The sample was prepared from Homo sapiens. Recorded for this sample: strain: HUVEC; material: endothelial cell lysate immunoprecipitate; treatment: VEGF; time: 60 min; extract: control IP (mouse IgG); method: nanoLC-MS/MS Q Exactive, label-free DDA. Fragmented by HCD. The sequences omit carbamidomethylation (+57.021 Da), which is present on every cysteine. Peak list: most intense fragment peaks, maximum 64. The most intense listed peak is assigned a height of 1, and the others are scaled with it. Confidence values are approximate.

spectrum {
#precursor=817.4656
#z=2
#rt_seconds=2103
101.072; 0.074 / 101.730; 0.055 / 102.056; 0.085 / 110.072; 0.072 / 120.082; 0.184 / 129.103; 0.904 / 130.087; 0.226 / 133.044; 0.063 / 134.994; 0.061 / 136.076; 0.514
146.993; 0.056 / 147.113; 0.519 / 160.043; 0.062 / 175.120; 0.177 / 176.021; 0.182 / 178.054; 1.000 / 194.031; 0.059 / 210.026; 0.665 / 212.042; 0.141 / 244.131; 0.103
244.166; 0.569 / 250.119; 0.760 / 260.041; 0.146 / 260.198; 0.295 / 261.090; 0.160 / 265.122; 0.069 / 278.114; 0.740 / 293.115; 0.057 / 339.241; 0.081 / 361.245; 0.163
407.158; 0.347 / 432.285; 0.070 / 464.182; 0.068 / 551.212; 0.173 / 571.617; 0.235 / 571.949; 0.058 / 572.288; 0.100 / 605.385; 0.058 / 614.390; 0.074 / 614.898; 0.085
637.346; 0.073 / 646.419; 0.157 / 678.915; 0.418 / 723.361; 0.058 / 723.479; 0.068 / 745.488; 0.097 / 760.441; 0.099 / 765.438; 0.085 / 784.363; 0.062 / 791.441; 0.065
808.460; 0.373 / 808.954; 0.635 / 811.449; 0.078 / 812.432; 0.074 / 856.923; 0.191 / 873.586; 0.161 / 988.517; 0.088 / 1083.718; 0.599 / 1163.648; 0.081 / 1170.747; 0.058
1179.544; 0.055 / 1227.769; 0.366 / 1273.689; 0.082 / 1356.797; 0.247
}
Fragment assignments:
| m/z | ion |
|---|---|
| 102.056 | imm(E) |
| 129.103 | y1-H2O |
| 130.087 | y1-NH3 |
| 136.076 | imm(Y) |
| 147.113 | y1 |
| 250.119 | a2 |
| 260.198 | y2 |
| 261.090 | b2-NH3 |
| 278.114 | b2 |
| 293.115 | YE internal |
| 339.241 | PIK internal |
| 361.245 | y3 |
| 407.158 | b3 |
| 432.285 | y4 |
| 464.182 | b4 |
| 551.212 | b5 |
| 605.385 | y12-H2O^2 |
| 614.390 | y12^2 |
| 637.346 | b12^2 |
| 646.419 | y6 |
| 678.915 | y13^2 |
| 745.488 | y7 |
| 760.441 | y14^2 |
| 808.460 | parent-H2O^2 |
| 808.954 | parent-NH3^2 |
| 873.586 | y8 |
| 988.517 | b9 |
| 1083.718 | y10 |
| 1170.747 | y11 |
| 1227.769 | y12 |
| 1273.689 | b12 |
| 1356.797 | y13 |
What it could be:
- NYEGSPIKVTLATLK [very high, 99%]
Modified residues: none; Elemental formula: C74H124N18O23; Calculated mass: 1632.9087 Da; Precursor mass error: +4.9 ppm; Explained intensity: 63%; Cleavages seen: 12 of 14; Protein match: Nucleophosmin (NPM1, P06748); Position in protein: 66-80; Neutral mass: 1632.917 Da; Residues the ladder does not order: P6-I7, T10-L11